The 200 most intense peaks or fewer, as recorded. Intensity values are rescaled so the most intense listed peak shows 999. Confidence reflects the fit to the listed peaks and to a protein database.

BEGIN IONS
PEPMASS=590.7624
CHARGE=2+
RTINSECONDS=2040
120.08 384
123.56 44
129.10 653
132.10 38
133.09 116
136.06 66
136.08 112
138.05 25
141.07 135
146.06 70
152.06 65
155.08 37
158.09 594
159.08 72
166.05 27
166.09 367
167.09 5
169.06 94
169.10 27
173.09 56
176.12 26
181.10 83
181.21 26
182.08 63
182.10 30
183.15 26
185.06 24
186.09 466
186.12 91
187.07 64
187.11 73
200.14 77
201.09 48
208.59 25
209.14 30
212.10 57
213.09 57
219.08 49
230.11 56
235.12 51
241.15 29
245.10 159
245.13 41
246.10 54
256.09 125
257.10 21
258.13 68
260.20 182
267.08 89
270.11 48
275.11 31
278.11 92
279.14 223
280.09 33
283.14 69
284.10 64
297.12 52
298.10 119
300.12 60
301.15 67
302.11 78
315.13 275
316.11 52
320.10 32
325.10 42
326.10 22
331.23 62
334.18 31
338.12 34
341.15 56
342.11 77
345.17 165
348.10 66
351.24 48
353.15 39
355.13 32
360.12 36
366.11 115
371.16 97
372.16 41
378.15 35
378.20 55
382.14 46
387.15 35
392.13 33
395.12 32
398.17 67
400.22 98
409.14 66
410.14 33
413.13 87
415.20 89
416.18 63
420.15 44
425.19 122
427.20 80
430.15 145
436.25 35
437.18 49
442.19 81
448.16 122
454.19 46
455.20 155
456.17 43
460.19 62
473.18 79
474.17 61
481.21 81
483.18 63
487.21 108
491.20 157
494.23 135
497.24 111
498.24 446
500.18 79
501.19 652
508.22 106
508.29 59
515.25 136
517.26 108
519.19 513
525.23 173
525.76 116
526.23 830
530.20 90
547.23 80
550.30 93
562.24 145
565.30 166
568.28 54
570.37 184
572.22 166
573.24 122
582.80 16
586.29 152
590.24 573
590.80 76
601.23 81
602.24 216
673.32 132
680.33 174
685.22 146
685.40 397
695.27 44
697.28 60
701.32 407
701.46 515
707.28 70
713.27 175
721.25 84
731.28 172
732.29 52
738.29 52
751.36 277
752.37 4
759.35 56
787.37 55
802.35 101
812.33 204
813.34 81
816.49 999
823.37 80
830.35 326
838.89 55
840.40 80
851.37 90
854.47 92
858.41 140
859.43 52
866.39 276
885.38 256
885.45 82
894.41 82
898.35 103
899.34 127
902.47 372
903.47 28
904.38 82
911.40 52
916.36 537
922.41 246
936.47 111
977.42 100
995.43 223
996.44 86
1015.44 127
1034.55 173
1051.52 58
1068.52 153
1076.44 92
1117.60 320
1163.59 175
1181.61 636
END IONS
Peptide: NAEDADGKDVF
Chance of being right: 0.99
Explained intensity: 20%
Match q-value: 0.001
Protein: C1GALT1-specific chaperone 1 (C1GALT1C1, Q96EU7)
Position in protein: 236-246
Organism: Homo sapiens
Measured neutral mass: 1179.510 Da
Order not shown by the fragments: N1-A2, G7-D9
Explained peaks: a2 at 158.09 | y1 at 166.09 | y1 isotope at 167.09 | b2-NH3 at 169.06 | b2 at 186.09 | b3-NH3 at 298.10 | int DGK at 301.15 | b3 at 315.13 | int AED at 316.11 | int GKDV at 400.22 | b4-NH3 at 413.13 | int DGKD at 416.18 | y8-NH3^2+ at 425.19 | b4 at 430.15 | b5-H2O at 483.18 | b10^2+ at 508.22 | y5 at 565.30 | y6 at 680.33 | y7 at 751.36 | y7 isotope at 752.37 | y8 at 866.39 | b9-H2O at 898.35 | b9-NH3 at 899.34 | b9 at 916.36 | y9-H2O at 977.42 | y9 at 995.43 | y9 isotope at 996.44 | b10 at 1015.44

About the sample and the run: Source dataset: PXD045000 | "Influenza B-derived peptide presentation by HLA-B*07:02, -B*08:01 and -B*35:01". Source species: Homo sapiens. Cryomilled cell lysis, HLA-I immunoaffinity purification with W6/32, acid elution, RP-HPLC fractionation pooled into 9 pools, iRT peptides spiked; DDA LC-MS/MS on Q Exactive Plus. Experimental condition: strain: C1R.B*35:01; material: B-lymphoblastoid cells; genotype: transfected with HLA-B*35:01; treatment: uninfected; extract: HLA class I peptides immunopurified with W6/32 antibody; fraction: pool 3. No enzymatic digestion preceded the measurement of these peptides.